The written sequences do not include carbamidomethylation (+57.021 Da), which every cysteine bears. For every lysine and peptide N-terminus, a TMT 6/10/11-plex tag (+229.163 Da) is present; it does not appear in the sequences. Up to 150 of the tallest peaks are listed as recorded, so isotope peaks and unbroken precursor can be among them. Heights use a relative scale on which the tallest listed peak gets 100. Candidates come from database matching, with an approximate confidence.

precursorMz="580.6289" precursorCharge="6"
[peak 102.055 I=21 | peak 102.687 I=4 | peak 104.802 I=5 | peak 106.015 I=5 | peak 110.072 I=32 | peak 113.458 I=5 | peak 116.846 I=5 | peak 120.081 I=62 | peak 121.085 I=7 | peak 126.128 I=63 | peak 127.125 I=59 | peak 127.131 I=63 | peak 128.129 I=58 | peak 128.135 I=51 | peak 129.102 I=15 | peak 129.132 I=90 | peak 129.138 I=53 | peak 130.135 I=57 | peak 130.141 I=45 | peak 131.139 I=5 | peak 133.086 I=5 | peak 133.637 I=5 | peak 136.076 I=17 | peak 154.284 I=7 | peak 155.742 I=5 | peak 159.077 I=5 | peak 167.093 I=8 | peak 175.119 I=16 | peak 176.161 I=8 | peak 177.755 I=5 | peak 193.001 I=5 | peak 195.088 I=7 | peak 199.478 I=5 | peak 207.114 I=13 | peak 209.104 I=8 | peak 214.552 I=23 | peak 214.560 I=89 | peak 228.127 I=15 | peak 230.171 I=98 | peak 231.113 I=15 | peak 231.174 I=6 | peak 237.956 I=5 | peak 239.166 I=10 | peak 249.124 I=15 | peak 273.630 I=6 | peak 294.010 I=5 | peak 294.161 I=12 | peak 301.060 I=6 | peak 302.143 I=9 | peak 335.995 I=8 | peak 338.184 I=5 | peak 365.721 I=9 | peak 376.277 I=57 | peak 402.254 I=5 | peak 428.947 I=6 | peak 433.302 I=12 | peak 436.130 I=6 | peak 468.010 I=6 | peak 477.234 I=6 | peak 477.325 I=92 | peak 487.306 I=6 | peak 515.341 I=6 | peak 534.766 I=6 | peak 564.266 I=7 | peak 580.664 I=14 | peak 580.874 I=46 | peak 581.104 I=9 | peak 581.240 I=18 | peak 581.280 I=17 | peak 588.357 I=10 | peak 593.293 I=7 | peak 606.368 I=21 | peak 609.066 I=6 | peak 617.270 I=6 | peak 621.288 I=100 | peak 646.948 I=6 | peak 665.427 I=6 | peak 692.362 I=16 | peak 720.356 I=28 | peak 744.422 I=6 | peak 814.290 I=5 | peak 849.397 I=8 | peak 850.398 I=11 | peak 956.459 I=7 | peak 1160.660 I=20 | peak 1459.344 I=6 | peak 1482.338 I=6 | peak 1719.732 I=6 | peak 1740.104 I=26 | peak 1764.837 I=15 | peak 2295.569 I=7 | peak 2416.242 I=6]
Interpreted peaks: y1 = 376.28; y2 = 477.33; y2^2 = 239.17; y3 = 606.37; b2 = 477.23; b3 = 564.27; b4 = 621.29; b5 = 720.36; b6 = 849.40; y3-18 = 588.36; a4 = 593.29; a5 = 692.36; int(TG) = 159.08; int(GH-28) = 167.09; int(GH) = 195.09; int(HA) = 209.10; immonium E = 102.06; immonium H = 110.07; immonium F = 120.08; immonium Y = 136.08; tag ion = 230.17; tag reporter = 126.13; tag reporter = 127.13; tag reporter = 127.13; tag reporter = 128.13; tag reporter = 128.14; tag reporter = 129.13; tag reporter = 129.14; tag reporter = 130.14; tag reporter = 130.14; tag reporter = 131.14; immonium F M+1 = 121.09; tag ion M+1 = 231.17
Sequences that fit:
1) SCSGVEFSTSGHAYTDTGKASGNLETK 0.90
Theoretical neutral mass: 3477.7291 Da | Precursor mass error: +0.2 ppm | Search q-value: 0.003 | From protein: Non-selective voltage-gated ion channel VDAC3 (VDAC3, Q9Y277) | Residues: 35-61 | Precursor neutral mass: 3477.730 Da | Residues whose order the peaks leave open: S1-C2, F7-L24

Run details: Organism: Homo sapiens. Sample conditions: strain: iPSC line with NKX2-1 GFP and SFTPC tdTomato reporters; material: iPSC-derived alveolar epithelial type 2 cells; genotype: doxycycline-inducible KRAS G12D in AAVS1; extract: whole proteome; tmt mix: doxycycline vs vehicle. Digestion was done with trypsin. MS/MS acquired on Q Exactive HF-X. Fragment m/z values are singly charged equivalents where a charge could be assigned, and as recorded otherwise.